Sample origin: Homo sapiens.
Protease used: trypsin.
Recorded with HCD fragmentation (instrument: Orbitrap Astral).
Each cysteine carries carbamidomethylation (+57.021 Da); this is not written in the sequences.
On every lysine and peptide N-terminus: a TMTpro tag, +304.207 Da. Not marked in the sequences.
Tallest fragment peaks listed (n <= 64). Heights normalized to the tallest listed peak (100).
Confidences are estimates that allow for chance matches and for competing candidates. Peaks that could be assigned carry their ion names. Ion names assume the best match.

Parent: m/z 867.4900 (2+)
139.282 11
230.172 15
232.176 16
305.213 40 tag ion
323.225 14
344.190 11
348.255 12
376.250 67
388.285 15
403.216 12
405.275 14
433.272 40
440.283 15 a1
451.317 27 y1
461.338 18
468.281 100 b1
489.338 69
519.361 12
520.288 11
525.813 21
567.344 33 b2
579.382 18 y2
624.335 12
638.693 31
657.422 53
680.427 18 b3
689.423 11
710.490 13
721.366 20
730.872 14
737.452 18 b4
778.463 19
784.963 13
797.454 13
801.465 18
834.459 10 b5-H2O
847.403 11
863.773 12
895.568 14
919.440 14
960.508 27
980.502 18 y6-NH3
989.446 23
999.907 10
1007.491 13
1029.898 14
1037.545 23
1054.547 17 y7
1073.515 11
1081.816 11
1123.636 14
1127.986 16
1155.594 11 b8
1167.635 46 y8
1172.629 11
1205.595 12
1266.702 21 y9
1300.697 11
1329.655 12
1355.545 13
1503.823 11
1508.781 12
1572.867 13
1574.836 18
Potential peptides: {"YVLGDTAMQK": "confident"}
Formula: C65[13C]14H130N14[15N]4O22S
Theoretical neutral mass: 1732.9679 Da
Mass error: -1.4 ppm
Matched intensity: 30%
Bond coverage: 6 of 9
Protein match: Ubiquitin-like modifier-activating enzyme 6 (UBA6, A0AVT1)
Residues: 49-58